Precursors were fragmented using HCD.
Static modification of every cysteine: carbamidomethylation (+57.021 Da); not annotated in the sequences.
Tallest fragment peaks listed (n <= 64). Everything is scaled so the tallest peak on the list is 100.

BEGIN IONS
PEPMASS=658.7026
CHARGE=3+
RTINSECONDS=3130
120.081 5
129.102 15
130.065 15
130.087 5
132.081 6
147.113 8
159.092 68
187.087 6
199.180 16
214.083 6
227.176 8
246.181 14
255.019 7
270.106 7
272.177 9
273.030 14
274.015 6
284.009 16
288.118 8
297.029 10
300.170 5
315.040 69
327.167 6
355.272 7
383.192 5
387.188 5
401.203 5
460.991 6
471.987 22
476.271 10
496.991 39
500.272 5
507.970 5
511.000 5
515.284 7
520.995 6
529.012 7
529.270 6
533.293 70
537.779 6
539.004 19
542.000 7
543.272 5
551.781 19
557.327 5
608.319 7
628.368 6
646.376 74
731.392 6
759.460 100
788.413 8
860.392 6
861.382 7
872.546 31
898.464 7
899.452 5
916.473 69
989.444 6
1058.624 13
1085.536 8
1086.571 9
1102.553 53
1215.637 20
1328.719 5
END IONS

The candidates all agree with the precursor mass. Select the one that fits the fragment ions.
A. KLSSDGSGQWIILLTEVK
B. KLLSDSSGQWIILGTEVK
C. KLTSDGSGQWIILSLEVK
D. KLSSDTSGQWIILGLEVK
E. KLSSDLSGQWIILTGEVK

B, i.e. KLLSDSSGQWIILGTEVK. Per candidate, the matched b and y ions number 3 for A, 18 for B, 2 for C, 3 for D and 15 for E.

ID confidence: high, 99%
Fragment matches:
129.102,y1-H2O
130.087,y1-NH3
147.113,y1
159.092,imm W
199.180,int. LL-CO
227.176,int. LL
246.181,y2
270.106,int. GTE-H2O
272.177,int. WI-CO
288.118,int. GTE
300.170,int. WI
355.272,b3
387.188,int. GTEV
401.203,int. LGTE
476.271,y4
515.284,y5-H2O
533.293,y5
543.272,b10-NH3++
551.781,b10++
557.327,b5
608.319,b11++
628.368,y6-H2O
646.376,y6
731.392,b7
759.460,y7
788.413,b8
872.546,y8
898.464,b9-H2O
899.452,b9-NH3
916.473,b9
1058.624,y9
1102.553,b10
1215.637,b11
1328.719,b12